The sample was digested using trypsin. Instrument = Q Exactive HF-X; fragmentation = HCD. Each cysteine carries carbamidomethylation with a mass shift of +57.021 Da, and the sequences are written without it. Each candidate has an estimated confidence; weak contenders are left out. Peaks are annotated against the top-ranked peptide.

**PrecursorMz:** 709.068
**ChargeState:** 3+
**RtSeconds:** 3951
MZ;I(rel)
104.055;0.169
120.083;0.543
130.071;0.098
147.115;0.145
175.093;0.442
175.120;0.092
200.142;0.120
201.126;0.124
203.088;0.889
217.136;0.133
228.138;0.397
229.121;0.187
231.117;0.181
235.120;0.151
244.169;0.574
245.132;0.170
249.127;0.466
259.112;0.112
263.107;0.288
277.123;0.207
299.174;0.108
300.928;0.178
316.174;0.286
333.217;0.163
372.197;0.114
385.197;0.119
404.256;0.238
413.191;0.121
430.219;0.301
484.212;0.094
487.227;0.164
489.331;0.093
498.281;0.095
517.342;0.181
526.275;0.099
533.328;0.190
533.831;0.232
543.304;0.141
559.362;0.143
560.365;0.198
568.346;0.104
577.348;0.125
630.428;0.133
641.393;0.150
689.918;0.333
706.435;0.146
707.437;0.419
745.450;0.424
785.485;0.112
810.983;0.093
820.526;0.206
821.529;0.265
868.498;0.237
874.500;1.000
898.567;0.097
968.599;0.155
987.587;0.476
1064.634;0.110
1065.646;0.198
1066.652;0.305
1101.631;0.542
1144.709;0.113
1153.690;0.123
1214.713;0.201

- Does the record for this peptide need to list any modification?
  No, there is none to report.

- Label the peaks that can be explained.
  y1 +K 147.115 | y2 +P 244.169 | y7 785.485 | y8 +I 898.567 | y10 +FV 1144.709 | y11^2 +H 641.393 | y12^2 +P 689.918 | y14^2 +IE 810.983 | y15^2 +D 868.498 | b2 +EF 277.123 | b2-H2O 259.112 | b3-H2O 372.197 | b4-H2O 487.227 | a2 249.127 | internal-PHFVIL 707.437 | immonium F 120.083

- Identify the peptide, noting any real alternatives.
  EFLDIEPHFVILDVTLPK, probability 99%
Probable second peptide in the scan: MALNIEDIIASVK [z=2] - b2 203.088 | b3 316.174 | y3 333.217 | y4 404.256 | b4 430.219 | y5 517.342 | b5 543.304 | y6 630.428 | y7 745.450 | y8 874.500 | y9 987.587 | y10 1101.631 | y11 1214.713